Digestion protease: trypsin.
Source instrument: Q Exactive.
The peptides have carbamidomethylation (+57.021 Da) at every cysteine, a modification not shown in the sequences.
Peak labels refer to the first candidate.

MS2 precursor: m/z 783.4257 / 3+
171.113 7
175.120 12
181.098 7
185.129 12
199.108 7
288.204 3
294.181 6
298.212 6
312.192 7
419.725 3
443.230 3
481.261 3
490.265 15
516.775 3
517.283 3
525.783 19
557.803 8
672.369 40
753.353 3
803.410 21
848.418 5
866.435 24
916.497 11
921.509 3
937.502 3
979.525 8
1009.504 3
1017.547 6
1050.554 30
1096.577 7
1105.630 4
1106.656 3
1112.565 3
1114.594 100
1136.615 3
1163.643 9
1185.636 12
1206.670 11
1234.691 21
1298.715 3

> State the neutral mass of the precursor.
2347.255 Da, from (m/z − 1.00728) × 3.

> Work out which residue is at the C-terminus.
Arginine, i.e. R.

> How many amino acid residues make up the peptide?
Residues: 22.

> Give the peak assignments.
| m/z | ion |
|---|---|
| 175.120 | y(1) |
| 288.204 | y(2) |
| 672.369 | y(6) |
| 803.410 | y(7) |
| 916.497 | y(8) |
| 1017.547 | y(9) |
| 1114.594 | y(10) |
| 557.803 | y(10)(2+) |
| 1185.636 | y(11) |
| 1298.715 | y(12) |
| 753.353 | b(7) |
| 866.435 | b(8) |
| 979.525 | b(9) |
| 490.265 | b(9)(2+) |
| 1050.554 | b(10) |
| 525.783 | b(10)(2+) |
| 1163.643 | b(11) |
| 1234.691 | b(12) |
| 1096.577 | y(10)-H2O |
| 848.418 | b(8)-H2O |
| 481.261 | b(9)-H2O(2+) |
| 516.775 | b(10)-H2O(2+) |
| 199.108 | a(2) |
| 171.113 | int(GI) |
| 185.129 | int(IA) |
| 294.181 | int(PTI-H2O) |
| 298.212 | int(IIA) |
| 312.192 | int(PTI) |
| 443.230 | int(PTIM) |

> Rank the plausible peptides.
  EPRPESGIIALAPTIMPGETIR - 0.99

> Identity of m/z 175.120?
You are looking at y(1) at m/z 175.120, which corresponds to the last residue (R), charge 1+.

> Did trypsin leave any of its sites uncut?
No, none.

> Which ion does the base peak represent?
m/z 1114.594 is assigned as y(10), that is, the last 10 residues (PTIMPGETIR), charge 1+.